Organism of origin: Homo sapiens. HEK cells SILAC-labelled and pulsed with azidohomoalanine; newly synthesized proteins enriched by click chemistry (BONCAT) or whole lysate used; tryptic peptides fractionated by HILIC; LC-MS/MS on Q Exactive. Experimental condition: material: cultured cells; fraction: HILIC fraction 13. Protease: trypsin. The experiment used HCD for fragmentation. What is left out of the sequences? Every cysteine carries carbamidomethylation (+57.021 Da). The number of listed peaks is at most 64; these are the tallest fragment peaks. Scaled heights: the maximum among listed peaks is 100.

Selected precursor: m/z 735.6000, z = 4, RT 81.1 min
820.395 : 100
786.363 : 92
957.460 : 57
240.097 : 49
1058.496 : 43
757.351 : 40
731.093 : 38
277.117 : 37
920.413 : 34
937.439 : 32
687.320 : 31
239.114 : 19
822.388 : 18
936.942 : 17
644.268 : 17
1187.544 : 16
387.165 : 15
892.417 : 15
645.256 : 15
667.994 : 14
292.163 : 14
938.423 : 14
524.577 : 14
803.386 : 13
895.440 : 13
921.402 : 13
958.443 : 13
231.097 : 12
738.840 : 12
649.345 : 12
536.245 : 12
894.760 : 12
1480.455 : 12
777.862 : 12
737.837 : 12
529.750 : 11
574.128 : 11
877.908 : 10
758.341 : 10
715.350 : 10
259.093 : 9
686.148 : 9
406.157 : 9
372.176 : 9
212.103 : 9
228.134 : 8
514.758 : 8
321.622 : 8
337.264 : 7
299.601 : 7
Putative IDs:
- QQFEELYKTEAPTWETHGNLMTER picked at isotope +1 [strong, 90%]
Calculated monoisotopic mass: 2937.3603 Da
Protein: Nucleoporin NUP188 (NUP188, Q5SRE5)
Stretches of unproven order: F3-Y7, T9-A11, G18-N19, M21-R24
Peak identities:
536.245  y4
649.345  y5
820.395  y7
957.460  y8
1058.496  y9
529.750  y9++
1187.544  y10
687.320  y11++
737.837  y12++
786.363  y13++
524.577  y13+++
936.942  y16++
894.760  y22+++
937.439  y23+++
938.423  b7
803.386  y7-NH3
777.862  y13-NH3++
877.908  y15-NH3++
239.114  b2-H2O
240.097  b2-NH3
387.165  b3-NH3
644.268  b5-H2O
645.256  b5-NH3
757.351  b6-H2O
758.341  b6-NH3
920.413  b7-H2O
921.402  b7-NH3
731.093  parent-NH3++++
228.134  int NL
231.097  int TE
259.093  int EE
277.117  int FE
292.163  int YK
372.176  int EEL
406.157  int FEE